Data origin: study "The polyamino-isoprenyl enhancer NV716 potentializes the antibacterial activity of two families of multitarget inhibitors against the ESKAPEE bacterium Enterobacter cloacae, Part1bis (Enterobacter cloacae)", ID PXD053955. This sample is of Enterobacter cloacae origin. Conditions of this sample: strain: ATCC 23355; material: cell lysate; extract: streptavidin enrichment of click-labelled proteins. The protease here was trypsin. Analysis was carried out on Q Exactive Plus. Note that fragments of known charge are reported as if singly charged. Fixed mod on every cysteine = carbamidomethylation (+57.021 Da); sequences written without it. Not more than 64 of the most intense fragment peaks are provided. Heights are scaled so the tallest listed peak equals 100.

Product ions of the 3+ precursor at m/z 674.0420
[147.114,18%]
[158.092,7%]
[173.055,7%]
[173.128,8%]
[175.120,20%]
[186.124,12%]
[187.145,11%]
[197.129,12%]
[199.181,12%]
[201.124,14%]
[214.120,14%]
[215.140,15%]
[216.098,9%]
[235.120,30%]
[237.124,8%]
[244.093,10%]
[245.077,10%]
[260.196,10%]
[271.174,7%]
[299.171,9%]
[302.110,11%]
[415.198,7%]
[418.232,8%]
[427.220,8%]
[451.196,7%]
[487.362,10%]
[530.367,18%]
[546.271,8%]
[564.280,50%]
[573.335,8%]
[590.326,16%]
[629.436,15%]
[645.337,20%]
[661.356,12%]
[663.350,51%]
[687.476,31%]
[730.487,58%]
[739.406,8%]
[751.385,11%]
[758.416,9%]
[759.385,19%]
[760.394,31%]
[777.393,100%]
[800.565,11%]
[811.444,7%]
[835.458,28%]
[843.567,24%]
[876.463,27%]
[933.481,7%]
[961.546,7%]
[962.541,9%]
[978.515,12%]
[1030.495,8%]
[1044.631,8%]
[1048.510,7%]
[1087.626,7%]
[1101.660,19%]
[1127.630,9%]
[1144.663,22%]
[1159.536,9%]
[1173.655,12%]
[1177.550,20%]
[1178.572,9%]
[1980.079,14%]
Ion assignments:
y1: 147.114
y2: 260.196
y4: 530.367
y5: 629.436
y6: 730.487
y7: 843.567
y10: 1144.663
b2: 235.120
b4: 451.196
b5: 564.280
b6: 663.350
b7: 777.393
b8: 876.463
b9: 933.481
b10: 1048.510
b11: 1177.550
y10-NH3: 1127.630
b5-H2O: 546.271
b6-H2O: 645.337
b7-H2O: 759.385
b10-H2O: 1030.495
b11-H2O: 1159.536
internal GD: 173.055
internal TV-CO: 173.128
internal VN-CO: 186.124
internal IT-CO: 187.145
internal IT-H2O: 197.129
internal TV: 201.124
internal VN: 214.120
internal IT: 215.140
internal DE: 245.077
internal PSEI: 427.220
Match: HPSEIVNVGDEITVK[Carbamyl]VLK, probable, 90%
Elemental formula: C89H150N24O29 | Calculated monoisotopic mass: 2019.1001 Da | Cleavages seen: 14 of 17 | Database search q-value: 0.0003 | Protein's organism: Enterobacter cloacae | Neutral mass: 2019.104 Da